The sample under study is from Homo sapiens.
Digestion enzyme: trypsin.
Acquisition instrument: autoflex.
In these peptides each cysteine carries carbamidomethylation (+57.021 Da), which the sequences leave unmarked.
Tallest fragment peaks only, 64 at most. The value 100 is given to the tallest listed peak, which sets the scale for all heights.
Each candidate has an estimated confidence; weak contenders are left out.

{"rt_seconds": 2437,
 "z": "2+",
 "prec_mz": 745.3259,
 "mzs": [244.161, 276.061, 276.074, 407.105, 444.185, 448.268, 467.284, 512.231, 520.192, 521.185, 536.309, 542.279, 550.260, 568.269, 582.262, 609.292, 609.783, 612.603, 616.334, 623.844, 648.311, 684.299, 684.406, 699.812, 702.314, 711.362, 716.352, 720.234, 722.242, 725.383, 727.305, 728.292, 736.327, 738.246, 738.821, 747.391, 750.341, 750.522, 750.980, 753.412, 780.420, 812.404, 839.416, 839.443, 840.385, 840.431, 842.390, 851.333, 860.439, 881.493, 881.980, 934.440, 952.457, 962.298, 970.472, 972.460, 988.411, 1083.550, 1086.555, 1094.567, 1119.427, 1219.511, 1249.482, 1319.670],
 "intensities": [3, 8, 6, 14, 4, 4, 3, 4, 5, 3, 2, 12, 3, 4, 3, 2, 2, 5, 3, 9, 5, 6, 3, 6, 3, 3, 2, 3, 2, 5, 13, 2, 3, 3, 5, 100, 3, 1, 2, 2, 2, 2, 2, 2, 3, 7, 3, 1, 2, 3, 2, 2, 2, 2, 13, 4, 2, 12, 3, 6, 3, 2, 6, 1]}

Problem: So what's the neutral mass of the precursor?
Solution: 1488.637 Da, from (m/z − 1.00728) × 2.

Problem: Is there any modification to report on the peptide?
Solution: No reportable modification.

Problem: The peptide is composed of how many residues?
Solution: It has 12 residues.

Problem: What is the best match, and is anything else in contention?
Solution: DCMLMSHLEEPK (0.99)

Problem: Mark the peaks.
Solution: 244.16 (y2 +PK); 839.42 (y7); 970.47 (y8 +M); 1083.55 (y9 +L); 542.28 (y9^2); 276.06 (b2 +DC); 407.11 (b3 +M); 520.19 (b4 +L); 988.41 (b8); 952.46 (y8-H2O); 736.33 (precursor-H2O^2)

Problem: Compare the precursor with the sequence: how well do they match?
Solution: The deviation from the calculated m/z of 745.3278 is -2.6 ppm.

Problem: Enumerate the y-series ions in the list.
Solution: y2, y7, y8 and y9.

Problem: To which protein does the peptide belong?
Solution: Importin-11 (IPO11, Q9UI26), residues 893 to 904.

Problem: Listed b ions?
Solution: b2, b3, b4 and b8.